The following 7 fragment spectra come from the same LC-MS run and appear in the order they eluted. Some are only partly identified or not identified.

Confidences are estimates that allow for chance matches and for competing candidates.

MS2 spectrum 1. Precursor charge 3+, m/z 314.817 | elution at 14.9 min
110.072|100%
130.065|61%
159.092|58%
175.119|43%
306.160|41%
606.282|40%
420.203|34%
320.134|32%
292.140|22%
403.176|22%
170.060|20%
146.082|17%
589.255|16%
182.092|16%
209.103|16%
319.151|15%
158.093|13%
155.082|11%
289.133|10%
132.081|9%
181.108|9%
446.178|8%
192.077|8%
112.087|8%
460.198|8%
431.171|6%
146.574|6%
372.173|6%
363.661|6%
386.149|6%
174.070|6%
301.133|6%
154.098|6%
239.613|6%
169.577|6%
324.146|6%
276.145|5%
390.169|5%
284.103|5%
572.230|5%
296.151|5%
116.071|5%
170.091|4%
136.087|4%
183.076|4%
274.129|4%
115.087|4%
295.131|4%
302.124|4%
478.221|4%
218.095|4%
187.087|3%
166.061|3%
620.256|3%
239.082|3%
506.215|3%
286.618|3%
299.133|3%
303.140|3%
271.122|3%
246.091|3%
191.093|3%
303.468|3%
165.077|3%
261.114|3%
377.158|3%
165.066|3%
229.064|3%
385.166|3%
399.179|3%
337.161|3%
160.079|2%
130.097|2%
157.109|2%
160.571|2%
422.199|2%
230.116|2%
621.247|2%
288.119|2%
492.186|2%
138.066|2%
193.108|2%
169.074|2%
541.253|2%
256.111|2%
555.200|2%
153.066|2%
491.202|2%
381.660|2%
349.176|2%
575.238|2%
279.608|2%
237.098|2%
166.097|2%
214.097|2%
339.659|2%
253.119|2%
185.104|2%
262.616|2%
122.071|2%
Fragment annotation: nothing assigned
Proposed sequence: no peptide assigned

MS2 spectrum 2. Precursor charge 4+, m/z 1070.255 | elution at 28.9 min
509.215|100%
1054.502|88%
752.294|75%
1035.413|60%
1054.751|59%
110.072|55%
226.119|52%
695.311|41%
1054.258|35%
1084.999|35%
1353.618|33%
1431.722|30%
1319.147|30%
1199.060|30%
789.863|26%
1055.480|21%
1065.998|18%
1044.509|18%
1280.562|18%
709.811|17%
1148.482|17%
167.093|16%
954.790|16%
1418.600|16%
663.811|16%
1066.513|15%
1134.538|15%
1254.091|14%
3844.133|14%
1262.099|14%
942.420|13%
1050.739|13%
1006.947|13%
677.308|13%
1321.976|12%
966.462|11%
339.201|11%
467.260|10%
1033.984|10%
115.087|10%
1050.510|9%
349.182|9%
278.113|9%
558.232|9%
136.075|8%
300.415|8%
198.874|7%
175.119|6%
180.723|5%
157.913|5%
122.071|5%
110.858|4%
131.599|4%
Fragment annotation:
- imm(H), 110.072
- imm(Y), 136.075
- y1, 175.119
- b2, 278.113
- int(PQL), 339.201
- y3, 349.182
- int(PQLQ), 467.260
- y4, 509.215
- y6, 752.294
- b16++, 942.420
- y19++, 1033.984
- y9, 1035.413
- precursor-CH4SO++++, 1054.258
- precursor-CH4SO++++ iso1, 1054.502
- precursor-CH4SO++++ iso2, 1054.751
- precursor-NH3++++, 1065.998
- y10, 1148.482
- y23++, 1262.099
- b11, 1280.562
Proposed sequence: YNSC(cam)RPNM(ox)ALGHPQLQQVTSPSRPSHAVIPADQDC(cam)SSR
ID confidence: 90%
Source protein: DNA repair protein RAD52 homolog (RAD52, P43351)
Position in protein: 205-242
Organism: Homo sapiens

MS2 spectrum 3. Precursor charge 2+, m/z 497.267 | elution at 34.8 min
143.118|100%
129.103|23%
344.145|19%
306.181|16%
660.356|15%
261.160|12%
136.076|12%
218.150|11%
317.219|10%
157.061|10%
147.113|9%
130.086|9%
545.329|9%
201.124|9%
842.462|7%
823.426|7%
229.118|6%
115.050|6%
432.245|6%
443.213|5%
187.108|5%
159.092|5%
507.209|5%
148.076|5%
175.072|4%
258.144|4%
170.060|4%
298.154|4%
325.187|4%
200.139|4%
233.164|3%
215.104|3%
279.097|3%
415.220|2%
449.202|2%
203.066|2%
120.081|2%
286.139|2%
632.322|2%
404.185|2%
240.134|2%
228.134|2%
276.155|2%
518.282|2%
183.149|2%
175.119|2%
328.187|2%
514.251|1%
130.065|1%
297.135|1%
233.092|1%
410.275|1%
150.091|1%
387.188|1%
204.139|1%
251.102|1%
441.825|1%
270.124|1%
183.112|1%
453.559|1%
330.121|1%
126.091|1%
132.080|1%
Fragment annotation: nothing assigned
Proposed sequence: no reliable match

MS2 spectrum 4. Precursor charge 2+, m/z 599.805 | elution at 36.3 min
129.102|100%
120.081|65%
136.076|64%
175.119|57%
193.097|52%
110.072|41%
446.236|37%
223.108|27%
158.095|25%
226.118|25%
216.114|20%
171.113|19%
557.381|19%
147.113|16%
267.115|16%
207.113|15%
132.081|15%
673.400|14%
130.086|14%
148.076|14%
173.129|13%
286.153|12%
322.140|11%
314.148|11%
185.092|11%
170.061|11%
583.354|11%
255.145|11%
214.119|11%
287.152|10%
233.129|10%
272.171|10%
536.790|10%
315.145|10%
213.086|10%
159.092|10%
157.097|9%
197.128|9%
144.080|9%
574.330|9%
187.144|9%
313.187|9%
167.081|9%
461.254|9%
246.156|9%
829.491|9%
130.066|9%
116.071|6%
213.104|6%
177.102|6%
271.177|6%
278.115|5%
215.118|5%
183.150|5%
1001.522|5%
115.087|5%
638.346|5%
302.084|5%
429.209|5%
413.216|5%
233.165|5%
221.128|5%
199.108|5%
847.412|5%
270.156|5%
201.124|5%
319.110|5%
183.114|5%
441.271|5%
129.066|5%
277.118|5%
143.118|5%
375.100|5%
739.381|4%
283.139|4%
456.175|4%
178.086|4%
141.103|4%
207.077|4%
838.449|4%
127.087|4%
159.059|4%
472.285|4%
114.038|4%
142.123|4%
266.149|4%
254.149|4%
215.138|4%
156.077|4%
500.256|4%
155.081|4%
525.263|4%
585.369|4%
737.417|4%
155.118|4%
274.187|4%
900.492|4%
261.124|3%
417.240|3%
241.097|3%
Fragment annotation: nothing assigned
Proposed sequence: not identified

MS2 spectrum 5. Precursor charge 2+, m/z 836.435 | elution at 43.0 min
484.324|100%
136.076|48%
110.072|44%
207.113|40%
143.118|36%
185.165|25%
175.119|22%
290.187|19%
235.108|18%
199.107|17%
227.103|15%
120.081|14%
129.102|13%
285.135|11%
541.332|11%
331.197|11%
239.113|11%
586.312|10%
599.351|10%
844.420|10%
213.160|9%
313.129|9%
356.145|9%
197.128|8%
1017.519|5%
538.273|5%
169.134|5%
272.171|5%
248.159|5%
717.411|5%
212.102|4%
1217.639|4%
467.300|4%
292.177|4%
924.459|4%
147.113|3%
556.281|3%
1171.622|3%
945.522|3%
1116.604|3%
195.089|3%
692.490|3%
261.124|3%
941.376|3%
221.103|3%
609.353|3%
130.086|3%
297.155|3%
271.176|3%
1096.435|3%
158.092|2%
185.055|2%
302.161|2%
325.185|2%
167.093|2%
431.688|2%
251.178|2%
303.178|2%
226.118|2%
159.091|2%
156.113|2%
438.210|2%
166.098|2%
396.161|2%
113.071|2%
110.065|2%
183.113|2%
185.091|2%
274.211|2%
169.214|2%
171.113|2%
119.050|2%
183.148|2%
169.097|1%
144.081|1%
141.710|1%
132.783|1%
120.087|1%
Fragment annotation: nothing assigned
Proposed sequence: no reliable match

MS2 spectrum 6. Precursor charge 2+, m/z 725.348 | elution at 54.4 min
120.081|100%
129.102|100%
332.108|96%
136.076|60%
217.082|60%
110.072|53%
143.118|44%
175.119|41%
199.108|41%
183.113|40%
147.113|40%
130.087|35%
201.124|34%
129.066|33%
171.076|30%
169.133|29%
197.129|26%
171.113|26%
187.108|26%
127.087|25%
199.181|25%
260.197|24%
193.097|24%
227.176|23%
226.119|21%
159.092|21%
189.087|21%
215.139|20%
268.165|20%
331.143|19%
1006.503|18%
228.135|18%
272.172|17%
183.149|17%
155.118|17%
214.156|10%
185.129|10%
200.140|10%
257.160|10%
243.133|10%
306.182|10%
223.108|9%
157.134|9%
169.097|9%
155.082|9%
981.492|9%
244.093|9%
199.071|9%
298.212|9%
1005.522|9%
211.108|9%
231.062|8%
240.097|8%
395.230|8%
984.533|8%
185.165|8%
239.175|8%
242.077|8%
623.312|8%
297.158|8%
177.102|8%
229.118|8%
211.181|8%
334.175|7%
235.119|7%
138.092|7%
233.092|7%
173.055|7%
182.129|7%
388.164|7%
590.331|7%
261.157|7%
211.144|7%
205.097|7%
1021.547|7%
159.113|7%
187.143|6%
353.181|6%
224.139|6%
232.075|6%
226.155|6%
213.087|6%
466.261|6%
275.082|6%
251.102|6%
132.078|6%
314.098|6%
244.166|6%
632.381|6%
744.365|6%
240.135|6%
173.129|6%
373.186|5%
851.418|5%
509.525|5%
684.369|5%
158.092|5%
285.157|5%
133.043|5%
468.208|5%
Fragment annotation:
- y1-H2O, 129.102
- y1-NH3, 130.087
- imm(C(cam)), 133.043
- y1, 147.113
- a2, 189.087
- b2-H2O, 199.071
- b2, 217.082
- y2, 260.197
- b3-H2O, 314.098
- b3, 332.108
- y5, 590.331
Proposed sequence: TDDLSNDVC(cam)AVLK
ID confidence: 80%

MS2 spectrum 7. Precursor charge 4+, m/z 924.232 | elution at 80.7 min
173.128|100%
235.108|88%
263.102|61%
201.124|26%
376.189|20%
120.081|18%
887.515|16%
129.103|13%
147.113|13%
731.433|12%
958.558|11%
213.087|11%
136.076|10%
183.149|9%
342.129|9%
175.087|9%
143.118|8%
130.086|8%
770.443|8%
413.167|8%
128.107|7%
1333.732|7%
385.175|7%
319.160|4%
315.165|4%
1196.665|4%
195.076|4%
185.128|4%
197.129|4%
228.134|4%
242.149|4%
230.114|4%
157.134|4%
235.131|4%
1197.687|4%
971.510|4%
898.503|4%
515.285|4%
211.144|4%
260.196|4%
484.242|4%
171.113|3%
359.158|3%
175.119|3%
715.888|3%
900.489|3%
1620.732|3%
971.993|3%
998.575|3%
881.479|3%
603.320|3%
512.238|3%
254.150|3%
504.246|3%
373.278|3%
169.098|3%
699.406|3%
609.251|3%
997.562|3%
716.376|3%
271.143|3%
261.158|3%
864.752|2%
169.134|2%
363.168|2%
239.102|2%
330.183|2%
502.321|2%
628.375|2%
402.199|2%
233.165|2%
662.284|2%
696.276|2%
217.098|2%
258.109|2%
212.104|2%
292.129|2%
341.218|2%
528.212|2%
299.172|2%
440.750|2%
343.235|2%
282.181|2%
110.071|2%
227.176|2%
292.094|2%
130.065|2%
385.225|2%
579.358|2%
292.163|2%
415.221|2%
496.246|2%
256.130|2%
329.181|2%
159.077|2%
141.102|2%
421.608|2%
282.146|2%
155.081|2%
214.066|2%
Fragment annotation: nothing assigned
Proposed sequence: unknown

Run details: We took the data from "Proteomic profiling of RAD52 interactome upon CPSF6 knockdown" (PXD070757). The sample was sourced from Homo sapiens. Conditions of this sample: strain: HEK293T; material: cells; treatment: RAD52-FLAG bait; extract: anti-FLAG immunoprecipitation. Proteolysis was carried out with trypsin. Spectra were acquired by HCD fragmentation; the instrument was Q Exactive.